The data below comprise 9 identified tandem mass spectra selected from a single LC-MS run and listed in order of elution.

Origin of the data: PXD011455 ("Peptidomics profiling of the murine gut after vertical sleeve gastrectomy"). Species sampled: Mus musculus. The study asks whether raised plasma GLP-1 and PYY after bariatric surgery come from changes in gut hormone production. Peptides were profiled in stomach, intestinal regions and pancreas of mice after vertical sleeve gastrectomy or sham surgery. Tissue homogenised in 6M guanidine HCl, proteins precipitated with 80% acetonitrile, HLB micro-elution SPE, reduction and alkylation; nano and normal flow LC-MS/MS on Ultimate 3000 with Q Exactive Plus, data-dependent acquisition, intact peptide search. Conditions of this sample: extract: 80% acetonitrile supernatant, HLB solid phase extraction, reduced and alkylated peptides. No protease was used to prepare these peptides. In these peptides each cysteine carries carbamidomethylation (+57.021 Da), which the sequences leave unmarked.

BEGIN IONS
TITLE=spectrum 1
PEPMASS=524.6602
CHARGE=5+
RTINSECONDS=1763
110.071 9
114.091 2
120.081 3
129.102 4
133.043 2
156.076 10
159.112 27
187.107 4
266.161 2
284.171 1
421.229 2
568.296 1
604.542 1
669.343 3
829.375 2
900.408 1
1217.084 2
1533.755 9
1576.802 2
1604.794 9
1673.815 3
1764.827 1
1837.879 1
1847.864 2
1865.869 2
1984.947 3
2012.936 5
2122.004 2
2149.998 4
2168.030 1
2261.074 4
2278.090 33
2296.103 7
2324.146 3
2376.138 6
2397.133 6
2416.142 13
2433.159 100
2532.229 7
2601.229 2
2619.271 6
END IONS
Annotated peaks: 156.076 = y1 +H | 284.171 = y2 +K | 421.229 = y3 +H | 568.296 = y4 +F | 669.343 = y5 +T | 829.375 = y6 +C | 900.408 = y7 +A | 2376.138 = y19 | 2433.159 = y20 +G | 1217.084 = y20++ | 2532.229 = y21 +V | 187.107 = b2 +SV | 266.161 = y2-H2O | 2416.142 = y20-NH3 | 159.112 = a2 | 2619.271 = p | 110.071 = Imm-H | 120.081 = Imm-F | 133.043 = Imm-C(cam)
Putative peptide: SVGNMRKCSTSRLLEACTFHKH
Confidence in the match: 90%

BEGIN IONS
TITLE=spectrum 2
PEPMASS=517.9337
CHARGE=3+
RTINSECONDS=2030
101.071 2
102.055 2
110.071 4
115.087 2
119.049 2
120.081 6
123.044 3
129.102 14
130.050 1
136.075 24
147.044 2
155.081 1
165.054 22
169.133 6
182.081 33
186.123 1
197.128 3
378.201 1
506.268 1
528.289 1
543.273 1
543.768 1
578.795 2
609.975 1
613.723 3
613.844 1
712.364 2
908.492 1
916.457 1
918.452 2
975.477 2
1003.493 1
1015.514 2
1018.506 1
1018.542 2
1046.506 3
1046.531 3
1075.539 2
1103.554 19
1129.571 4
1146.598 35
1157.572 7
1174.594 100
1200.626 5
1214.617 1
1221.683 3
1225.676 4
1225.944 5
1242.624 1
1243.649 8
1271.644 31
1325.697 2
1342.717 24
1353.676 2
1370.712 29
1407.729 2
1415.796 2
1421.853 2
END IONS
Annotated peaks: 182.081 = y1 +Y | 378.201 = y3 +PV | 186.123 = b2 +KG | 1046.531 = b10 | 1103.554 = b11 +G | 1174.594 = b12 +A | 1271.644 = b13 +P | 1370.712 = b14 +V | 543.273 = b11-H2O++ | 543.768 = b11-NH3++ | 1157.572 = b12-NH3 | 578.795 = b12-H2O++ | 1353.676 = b14-NH3 | 1018.542 = a10 | 1146.598 = a12 | 1243.649 = a13 | 1342.717 = a14 | 169.133 = internal PV-CO | 197.128 = internal PV | 102.055 = Imm-E | 136.075 = Imm-Y
Putative peptide: KGNYAERVGAGAPVY
Confidence in the match: 99%

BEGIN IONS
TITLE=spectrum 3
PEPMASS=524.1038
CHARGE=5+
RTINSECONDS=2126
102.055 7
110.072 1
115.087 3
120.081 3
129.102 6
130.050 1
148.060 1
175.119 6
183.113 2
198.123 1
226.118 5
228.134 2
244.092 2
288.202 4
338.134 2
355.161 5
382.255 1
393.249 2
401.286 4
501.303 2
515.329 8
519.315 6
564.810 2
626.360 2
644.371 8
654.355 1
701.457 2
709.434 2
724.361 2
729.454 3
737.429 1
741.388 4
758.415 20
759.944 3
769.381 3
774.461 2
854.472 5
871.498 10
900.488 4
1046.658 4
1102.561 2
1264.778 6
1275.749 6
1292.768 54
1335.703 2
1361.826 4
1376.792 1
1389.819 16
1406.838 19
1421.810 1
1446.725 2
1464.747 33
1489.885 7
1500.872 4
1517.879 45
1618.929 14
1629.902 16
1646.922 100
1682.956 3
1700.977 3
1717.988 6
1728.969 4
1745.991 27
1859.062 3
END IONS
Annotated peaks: 175.119 = y1 +R | 288.202 = y2 +L | 401.286 = y3 +L | 515.329 = y4 +N | 644.371 = y5 +E | 758.415 = y6 +N | 871.498 = y7 +L | 382.255 = b3 +RPK | 519.315 = b4 +H | 729.454 = b6 +PI | 1292.768 = b11 | 1389.819 = b12 +P | 1517.879 = b13 +Q | 1646.922 = b14 +E | 1745.991 = b15 +V | 1859.062 = b16 +L | 626.360 = y5-H2O | 741.388 = y6-NH3 | 854.472 = y7-NH3 | 654.355 = y11-NH3++ | 501.303 = b4-H2O | 1275.749 = b11-NH3 | 1629.902 = b14-NH3 | 1728.969 = b15-NH3 | 701.457 = a6 | 1264.778 = a11 | 1361.826 = a12 | 1489.885 = a13 | 1618.929 = a14 | 1717.988 = a15 | 198.123 = internal PQ-CO | 226.118 = internal PQ | 228.134 = internal LN | 244.092 = internal NE | 355.161 = internal PQE | 102.055 = Imm-E | 110.072 = Imm-H
Putative peptide: RPKHPIKHQGLPQEVLNENLLR
Confidence in the match: 99%

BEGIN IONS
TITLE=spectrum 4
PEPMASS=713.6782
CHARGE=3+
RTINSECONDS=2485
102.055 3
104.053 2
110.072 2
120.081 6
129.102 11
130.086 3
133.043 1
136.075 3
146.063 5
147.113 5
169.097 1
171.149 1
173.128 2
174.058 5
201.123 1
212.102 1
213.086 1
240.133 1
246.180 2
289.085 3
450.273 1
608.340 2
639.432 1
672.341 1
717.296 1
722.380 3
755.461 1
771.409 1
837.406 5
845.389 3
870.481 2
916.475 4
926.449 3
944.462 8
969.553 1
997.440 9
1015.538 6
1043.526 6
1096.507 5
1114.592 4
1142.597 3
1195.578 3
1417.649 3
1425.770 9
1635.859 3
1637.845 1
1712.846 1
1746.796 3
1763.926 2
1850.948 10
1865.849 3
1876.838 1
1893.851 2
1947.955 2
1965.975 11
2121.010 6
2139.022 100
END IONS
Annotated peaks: 147.113 = y1 +K | 246.180 = y2 +V | 450.273 = y4 +GF | 608.340 = y6 +GT | 722.380 = y7 +N | 837.406 = y8 +D | 997.440 = y9 +C | 1096.507 = y10 +V | 1195.578 = y11 +V | 1635.859 = y15 | 1763.926 = y16 +Q | 1850.948 = y17 +S | 1965.975 = y18 +D | 174.058 = b1 +[Acetyl]-M | 289.085 = b2 +D | 717.296 = b6 | 845.389 = b7 +K | 944.462 = b8 +V | 1043.526 = b9 +V | 1142.597 = b10 +V | 1417.649 = b12 +CD | 1746.796 = b16 | 1893.851 = b17 +F | 129.102 = y1-H2O | 130.086 = y1-NH3 | 1947.955 = y18-H2O | 926.449 = b8-H2O | 1876.838 = b17-NH3 | 146.063 = a1 | 1015.538 = a9 | 1865.849 = a17 | 2139.022 = p | 104.053 = Imm-M | 120.081 = Imm-F | 133.043 = Imm-C(cam)
Putative peptide: [Acetyl]-MDSQGRKVVVCDNGTGFVK
Confidence in the match: 90%

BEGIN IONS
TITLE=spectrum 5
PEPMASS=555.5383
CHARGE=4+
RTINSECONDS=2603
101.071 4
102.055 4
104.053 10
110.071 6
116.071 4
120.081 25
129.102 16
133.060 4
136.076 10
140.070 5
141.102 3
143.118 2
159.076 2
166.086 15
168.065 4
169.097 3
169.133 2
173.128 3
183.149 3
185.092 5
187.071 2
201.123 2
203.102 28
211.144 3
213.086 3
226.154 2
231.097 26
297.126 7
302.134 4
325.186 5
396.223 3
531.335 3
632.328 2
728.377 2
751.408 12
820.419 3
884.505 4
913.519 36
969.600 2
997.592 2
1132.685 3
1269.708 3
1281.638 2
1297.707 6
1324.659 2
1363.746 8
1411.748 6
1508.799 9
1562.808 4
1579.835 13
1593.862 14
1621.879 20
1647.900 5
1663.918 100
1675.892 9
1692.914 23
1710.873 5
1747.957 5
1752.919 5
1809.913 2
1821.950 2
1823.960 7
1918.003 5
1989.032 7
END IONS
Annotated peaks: 166.086 = y1 +F | 297.126 = y2 +M | 1918.003 = y16 | 1989.032 = y17 +A | 231.097 = b2 +TE | 302.134 = b3 +A | 1809.913 = b16 | 213.086 = b2-H2O | 1562.808 = b14-H2O | 203.102 = a2 | 325.186 = internal PLN | 396.223 = internal APLN | 101.071 = Imm-Q | 102.055 = Imm-E | 104.053 = Imm-M | 120.081 = Imm-F
Putative peptide: TEAPLNPKANREKMTQIMF
Confidence in the match: 90%

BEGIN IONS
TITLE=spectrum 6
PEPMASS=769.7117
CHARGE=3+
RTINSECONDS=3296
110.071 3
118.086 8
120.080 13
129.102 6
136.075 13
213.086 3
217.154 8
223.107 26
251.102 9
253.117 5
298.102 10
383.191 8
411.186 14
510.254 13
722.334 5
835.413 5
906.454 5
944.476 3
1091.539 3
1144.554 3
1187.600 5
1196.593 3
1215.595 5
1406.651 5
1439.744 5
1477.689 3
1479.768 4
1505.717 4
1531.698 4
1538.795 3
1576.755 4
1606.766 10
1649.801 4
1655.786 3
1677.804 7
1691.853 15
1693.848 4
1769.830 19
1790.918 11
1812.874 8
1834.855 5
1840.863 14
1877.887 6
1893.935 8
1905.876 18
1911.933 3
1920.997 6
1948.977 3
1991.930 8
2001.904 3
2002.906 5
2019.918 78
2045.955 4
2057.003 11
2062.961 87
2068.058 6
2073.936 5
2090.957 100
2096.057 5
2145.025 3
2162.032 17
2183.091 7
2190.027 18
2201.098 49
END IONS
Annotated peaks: 118.086 = y1 +V | 217.154 = y2 +V | 1693.848 = y15 | 1893.935 = y17 +TV | 2057.003 = y18 +Y | 251.102 = b2 +SY | 1531.698 = b12 | 1834.855 = b15 +VGF | 1905.876 = b16 +A | 2019.918 = b17 +N | 2090.957 = b18 +A | 2190.027 = b19 +V | 2001.904 = b17-H2O | 2002.906 = b17-NH3 | 2073.936 = b18-NH3 | 223.107 = a2 | 1877.887 = a16 | 1991.930 = a17 | 2062.961 = a18 | 2162.032 = a19 | 120.080 = Imm-F | 136.075 = Imm-Y
Putative peptide: SYYTVFDRDNNRVGFANAVV
Confidence in the match: 90%

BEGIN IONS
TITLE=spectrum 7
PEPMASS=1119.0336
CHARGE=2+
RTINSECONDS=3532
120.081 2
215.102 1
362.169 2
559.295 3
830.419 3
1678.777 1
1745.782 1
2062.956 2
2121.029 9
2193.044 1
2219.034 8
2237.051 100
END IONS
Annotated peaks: 559.295 = y5 | 830.419 = y7 +RD | 215.102 = b2 +DV | 362.169 = b3 +F | 1678.777 = b14 | 2062.956 = b17 +NNR | 1745.782 = y15-NH3 | 2237.051 = p | 120.081 = Imm-F
Putative peptide: DVFIGSYYTVFDRDNNRVG
Confidence in the match: 90%

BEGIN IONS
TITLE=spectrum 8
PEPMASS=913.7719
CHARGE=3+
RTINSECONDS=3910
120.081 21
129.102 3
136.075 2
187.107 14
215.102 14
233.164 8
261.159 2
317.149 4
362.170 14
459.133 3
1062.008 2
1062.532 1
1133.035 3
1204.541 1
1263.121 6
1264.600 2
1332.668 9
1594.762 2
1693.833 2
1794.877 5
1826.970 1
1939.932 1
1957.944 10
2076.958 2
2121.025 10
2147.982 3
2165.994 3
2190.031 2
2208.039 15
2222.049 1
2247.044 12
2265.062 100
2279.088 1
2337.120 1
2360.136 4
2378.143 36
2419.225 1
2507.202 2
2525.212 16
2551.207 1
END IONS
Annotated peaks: 1332.668 = y12 | 1594.762 = y14 +FD | 1693.833 = y15 +V | 1794.877 = y16 +T | 1957.944 = y17 +Y | 2121.025 = y18 +Y | 2208.039 = y19 +S | 2265.062 = y20 +G | 1133.035 = y20++ | 2378.143 = y21 +I | 2525.212 = y22 +F | 1263.121 = y22++ | 215.102 = b2 +DV | 362.170 = b3 +F | 2551.207 = b22 | 1939.932 = y17-H2O | 2190.031 = y19-H2O | 2247.044 = y20-H2O | 2360.136 = y21-H2O | 2507.202 = y22-H2O | 187.107 = a2 | 233.164 = internal FI-CO | 261.159 = internal FI | 120.081 = Imm-F | 136.075 = Imm-Y
Putative peptide: DVFIGSYYTVFDRDNNRVGFANAV
Confidence in the match: 90%

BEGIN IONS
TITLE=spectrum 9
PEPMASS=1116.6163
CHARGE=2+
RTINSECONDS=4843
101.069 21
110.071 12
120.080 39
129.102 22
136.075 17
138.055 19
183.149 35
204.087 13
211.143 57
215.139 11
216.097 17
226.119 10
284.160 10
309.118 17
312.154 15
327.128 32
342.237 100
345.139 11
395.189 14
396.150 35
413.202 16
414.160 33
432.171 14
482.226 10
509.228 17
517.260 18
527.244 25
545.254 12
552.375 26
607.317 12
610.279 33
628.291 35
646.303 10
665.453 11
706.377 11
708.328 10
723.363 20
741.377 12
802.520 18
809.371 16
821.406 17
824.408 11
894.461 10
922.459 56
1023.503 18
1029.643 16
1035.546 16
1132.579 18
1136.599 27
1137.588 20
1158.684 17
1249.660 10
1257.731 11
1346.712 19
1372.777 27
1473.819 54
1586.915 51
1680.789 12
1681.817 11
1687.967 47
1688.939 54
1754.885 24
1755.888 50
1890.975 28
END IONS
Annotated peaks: 342.237 = y3 +PLL | 552.375 = y5 +PL | 665.453 = y6 +L | 802.520 = y7 +H | 1029.643 = y9 +NL | 1158.684 = y10 +E | 1372.777 = y12 +DV | 1473.819 = y13 +T | 1586.915 = y14 +L | 1687.967 = y15 +T | 345.139 = b3 +ESQ | 432.171 = b4 +S | 545.254 = b5 +L | 646.303 = b6 +T | 1890.975 = b17 | 327.128 = b3-H2O | 414.160 = b4-H2O | 527.244 = b5-H2O | 628.291 = b6-H2O | 741.377 = b7-H2O | 517.260 = a5 | 183.149 = internal LP-CO | 211.143 = internal LP | 215.139 = internal LT | 216.097 = internal SQ | 101.069 = Imm-Q | 110.071 = Imm-H
Putative peptide: ESQSLTLTDVENLHLPLPLL
Confidence in the match: 99%